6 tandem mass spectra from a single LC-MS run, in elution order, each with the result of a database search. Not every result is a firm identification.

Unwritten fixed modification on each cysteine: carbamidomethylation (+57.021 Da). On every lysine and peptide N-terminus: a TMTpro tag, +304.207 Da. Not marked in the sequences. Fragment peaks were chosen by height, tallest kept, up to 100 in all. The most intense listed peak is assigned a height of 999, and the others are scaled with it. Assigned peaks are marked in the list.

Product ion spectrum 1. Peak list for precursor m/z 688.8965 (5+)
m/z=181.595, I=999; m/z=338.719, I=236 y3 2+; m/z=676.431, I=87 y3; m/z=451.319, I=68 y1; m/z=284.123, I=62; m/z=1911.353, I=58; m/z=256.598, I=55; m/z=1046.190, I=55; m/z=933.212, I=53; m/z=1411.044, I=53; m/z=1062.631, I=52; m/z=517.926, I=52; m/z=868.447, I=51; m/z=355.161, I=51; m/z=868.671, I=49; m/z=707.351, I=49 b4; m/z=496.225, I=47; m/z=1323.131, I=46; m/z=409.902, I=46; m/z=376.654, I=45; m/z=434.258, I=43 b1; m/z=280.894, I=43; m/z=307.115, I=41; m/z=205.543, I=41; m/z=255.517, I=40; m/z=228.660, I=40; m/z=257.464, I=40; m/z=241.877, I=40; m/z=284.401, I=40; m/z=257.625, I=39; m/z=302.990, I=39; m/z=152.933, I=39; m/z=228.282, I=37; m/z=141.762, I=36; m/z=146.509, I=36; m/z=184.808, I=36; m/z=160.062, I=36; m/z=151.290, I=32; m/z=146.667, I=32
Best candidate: EESGEDSGDGASSEEEGST(+79.97)PGEAGEPQK
ID confidence: very weak
Other contenders: EESGEDSGDGASSEEEGS(+79.97)TPGEAGEPQK [very weak]; EESGEDS(+79.97)GDGASSEEEGSTPGEAGEPQK [very weak]; EESGEDSGDGAS(+79.97)SEEEGSTPGEAGEPQK [very weak]
Precursor neutral mass: 3439.446 Da

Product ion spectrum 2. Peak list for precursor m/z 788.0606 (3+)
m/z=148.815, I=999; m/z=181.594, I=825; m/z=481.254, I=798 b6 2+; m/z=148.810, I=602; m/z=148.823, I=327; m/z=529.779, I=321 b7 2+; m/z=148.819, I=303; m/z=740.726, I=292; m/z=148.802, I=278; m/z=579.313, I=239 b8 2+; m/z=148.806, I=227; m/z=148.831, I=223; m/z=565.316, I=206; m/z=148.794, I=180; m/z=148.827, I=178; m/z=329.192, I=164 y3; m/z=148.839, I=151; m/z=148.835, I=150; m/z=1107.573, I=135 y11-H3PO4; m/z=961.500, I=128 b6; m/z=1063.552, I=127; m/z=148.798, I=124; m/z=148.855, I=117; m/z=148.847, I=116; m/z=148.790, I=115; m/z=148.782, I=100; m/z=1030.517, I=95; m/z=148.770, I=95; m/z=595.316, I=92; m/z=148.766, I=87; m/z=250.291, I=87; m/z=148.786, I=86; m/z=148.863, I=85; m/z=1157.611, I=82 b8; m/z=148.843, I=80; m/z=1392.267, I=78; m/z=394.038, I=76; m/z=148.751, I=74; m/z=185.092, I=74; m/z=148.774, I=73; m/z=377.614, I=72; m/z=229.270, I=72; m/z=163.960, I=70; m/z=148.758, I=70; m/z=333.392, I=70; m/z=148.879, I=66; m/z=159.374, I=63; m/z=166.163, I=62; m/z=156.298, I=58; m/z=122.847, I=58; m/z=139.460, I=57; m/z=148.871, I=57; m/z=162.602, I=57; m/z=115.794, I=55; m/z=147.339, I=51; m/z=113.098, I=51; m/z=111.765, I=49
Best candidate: RAGEQDPVPTPAELTS(+79.97)PGR
ID confidence: weak
Other contenders: RAGEQDPVPT(+79.97)PAELTSPGR [very weak]; RAGEQDPVPTPAELT(+79.97)SPGR [very weak]
Precursor neutral mass: 2361.160 Da

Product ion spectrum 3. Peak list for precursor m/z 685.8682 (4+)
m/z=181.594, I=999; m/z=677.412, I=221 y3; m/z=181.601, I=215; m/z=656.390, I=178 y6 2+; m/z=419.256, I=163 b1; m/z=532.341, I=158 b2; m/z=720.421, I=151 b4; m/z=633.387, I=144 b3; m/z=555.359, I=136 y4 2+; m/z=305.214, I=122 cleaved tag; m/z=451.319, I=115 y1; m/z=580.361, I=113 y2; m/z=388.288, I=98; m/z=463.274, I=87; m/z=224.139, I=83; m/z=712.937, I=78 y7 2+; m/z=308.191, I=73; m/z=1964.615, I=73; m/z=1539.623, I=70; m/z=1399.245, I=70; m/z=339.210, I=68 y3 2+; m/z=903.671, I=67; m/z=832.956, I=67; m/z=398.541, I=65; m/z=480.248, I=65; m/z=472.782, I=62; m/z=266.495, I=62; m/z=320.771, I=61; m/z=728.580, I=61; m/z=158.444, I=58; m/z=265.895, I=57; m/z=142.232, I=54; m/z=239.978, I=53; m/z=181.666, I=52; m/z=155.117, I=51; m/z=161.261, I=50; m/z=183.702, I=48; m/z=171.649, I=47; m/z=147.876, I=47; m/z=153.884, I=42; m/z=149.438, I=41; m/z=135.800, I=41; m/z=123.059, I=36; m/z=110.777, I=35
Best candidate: NLTSSS(+79.97)LNDISDKPEK
ID confidence: weak
Other contenders: NLTSS(+79.97)SLNDISDKPEK [very weak]
Precursor neutral mass: 2739.444 Da

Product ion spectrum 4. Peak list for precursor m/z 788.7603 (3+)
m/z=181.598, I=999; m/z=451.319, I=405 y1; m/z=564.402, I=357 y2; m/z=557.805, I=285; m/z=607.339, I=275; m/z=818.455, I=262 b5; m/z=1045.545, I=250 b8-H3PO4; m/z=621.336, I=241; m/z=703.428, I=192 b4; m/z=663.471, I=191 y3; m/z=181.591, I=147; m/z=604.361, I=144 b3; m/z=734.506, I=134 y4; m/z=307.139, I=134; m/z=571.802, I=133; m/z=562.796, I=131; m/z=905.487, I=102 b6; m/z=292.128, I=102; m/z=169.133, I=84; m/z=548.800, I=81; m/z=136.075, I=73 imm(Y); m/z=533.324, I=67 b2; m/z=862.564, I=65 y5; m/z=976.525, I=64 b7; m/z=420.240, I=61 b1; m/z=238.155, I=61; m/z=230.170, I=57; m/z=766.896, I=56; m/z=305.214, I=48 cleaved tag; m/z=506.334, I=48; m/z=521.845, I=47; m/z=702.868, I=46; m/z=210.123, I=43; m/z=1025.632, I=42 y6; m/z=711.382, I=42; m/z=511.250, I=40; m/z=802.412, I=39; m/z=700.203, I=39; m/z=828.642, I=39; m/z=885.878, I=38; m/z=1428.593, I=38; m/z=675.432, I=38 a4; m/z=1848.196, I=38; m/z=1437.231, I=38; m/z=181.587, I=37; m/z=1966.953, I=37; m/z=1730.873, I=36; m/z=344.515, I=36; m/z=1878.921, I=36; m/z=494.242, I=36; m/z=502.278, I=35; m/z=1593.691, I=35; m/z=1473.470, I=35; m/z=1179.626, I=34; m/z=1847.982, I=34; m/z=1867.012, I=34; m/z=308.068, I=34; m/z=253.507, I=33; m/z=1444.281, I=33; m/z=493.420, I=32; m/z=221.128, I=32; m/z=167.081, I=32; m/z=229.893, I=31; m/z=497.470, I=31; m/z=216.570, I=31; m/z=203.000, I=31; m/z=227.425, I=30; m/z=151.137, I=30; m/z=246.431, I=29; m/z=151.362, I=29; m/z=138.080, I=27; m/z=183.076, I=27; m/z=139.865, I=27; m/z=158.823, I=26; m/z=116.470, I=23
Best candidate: DLAVDSAS(+79.97)PVYQAVIK
ID confidence: very strong
Modified residues: phosphorylation on S8
Cleavages seen: 13 of 15
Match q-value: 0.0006
Precursor neutral mass: 2363.259 Da

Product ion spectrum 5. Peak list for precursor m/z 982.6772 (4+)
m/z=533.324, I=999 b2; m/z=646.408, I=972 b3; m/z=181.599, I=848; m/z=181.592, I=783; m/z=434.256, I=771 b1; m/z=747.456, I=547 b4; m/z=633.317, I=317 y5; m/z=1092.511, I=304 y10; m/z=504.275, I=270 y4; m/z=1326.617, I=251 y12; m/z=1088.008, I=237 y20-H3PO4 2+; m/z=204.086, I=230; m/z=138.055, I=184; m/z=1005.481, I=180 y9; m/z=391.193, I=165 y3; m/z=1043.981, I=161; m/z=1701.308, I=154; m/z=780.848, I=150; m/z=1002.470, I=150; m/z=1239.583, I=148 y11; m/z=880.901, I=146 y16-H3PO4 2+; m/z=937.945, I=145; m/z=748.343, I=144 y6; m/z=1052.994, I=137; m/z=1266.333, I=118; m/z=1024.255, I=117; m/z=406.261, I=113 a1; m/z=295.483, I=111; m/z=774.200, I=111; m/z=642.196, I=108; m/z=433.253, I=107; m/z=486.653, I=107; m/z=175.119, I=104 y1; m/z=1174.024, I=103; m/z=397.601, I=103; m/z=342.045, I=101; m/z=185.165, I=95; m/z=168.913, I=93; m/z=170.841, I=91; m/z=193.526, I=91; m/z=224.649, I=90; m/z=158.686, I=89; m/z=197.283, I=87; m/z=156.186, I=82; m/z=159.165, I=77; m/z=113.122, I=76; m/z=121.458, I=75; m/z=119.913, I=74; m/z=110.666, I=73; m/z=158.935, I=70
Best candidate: EVITSDDGSDCGDATELDIS(+79.97)HSFSGSLDELSER
ID confidence: strong
Other contenders: EVITSDDGSDCGDAT(+79.97)ELDISHSFSGSLDELSER [very weak]
Modified residues: phosphorylation on S20
Cleavages seen: 13 of 32
Precursor neutral mass: 3926.680 Da

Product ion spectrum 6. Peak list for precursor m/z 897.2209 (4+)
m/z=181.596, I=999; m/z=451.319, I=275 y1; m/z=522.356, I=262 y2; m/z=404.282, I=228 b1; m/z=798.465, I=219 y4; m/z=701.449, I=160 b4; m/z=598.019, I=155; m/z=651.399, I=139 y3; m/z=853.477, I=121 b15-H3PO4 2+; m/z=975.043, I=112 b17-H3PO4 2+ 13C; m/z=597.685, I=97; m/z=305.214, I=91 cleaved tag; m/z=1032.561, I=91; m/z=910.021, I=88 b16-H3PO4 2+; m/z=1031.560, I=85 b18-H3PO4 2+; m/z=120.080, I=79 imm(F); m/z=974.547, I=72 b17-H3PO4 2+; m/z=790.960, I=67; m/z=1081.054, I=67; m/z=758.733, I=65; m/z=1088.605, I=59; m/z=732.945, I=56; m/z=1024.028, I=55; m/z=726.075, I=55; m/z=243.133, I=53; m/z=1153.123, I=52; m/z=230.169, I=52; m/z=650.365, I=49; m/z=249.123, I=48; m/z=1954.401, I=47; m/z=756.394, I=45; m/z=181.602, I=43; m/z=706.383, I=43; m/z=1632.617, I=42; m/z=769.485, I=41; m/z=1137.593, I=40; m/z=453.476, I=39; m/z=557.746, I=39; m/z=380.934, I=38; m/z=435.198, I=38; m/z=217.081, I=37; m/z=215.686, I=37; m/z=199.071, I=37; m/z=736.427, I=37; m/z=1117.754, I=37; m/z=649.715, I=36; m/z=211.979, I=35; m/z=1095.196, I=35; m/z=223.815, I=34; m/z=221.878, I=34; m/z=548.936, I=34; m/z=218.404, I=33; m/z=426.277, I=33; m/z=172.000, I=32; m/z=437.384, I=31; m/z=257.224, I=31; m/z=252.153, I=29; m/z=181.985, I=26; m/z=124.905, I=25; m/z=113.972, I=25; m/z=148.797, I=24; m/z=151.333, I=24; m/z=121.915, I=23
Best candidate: VPTVPPRPGSSLSGS(+79.97)IENLESEAVFEAK
ID confidence: very weak
Other contenders: VPTVPPRPGSSLS(+79.97)GSIENLESEAVFEAK [very weak]; VPTVPPRPGSS(+79.97)LSGSIENLESEAVFEAK [very weak]; VPTVPPRPGS(+79.97)SLSGSIENLESEAVFEAK [very weak]
Precursor neutral mass: 3584.854 Da

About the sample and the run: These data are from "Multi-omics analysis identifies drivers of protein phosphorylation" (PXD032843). The biological material was derived from Mus musculus. The sample: strain: Collaborative Cross strains (mixed in multiplex); material: heart; treatment: fasted 6 hours; extract: Fe-NTA phosphopeptide enrichment; multiplexed samples: male and female mice of 58 Collaborative Cross strains plus pooled reference. Peptides were produced with trypsin as the protease. The fragments were produced by HCD.